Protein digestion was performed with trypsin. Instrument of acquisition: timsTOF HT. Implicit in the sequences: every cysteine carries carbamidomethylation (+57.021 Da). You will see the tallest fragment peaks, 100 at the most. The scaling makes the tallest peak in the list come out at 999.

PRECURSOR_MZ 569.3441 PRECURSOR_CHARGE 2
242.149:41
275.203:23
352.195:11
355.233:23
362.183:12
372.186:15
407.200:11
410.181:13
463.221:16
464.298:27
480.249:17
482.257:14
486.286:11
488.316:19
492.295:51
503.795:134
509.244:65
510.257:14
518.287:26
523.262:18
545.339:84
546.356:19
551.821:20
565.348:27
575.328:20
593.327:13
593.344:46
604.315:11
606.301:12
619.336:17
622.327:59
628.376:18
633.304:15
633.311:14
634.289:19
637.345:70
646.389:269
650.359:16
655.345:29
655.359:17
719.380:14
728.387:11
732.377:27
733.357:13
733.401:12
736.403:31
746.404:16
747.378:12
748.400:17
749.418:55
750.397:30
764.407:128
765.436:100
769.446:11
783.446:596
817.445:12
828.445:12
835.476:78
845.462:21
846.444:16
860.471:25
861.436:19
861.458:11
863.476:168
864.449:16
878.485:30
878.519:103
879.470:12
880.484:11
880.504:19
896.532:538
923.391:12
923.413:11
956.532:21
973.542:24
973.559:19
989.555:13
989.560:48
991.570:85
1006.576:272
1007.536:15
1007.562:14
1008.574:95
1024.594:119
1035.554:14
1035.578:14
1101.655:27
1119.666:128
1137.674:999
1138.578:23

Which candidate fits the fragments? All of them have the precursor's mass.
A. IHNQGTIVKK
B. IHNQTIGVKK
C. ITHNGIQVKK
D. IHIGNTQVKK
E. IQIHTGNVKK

E: IQIHTGNVKK.

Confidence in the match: high
Annotated peaks: {"precursor": 1137.67, "y7": 783.45, "y8": 896.53, "y9-H2O": 1006.58, "y6": 646.39, "b8": 863.48, "y9-H2O++": 503.80, "b7": 764.41, "y9": 1024.59, "y8-H2O": 878.52, "y7-H2O": 765.44, "b9": 991.57, "y5": 545.34, "a8": 835.48, "b4": 492.30, "b5": 593.34, "b2": 242.15, "a4": 464.30, "a5": 565.35, "b3": 355.23, "y2": 275.20, "b8-H2O": 845.46, "b5-H2O": 575.33, "b9-H2O": 973.56, "y4": 488.32, "y6-H2O": 628.38, "b8-NH3": 846.44, "b6": 650.36, "b7-H2O": 746.40, "internal TGNV": 372.19, "y9-NH3": 1007.56, "internal HTGN": 410.18, "b7-NH3": 747.38, "internal IHT": 352.20}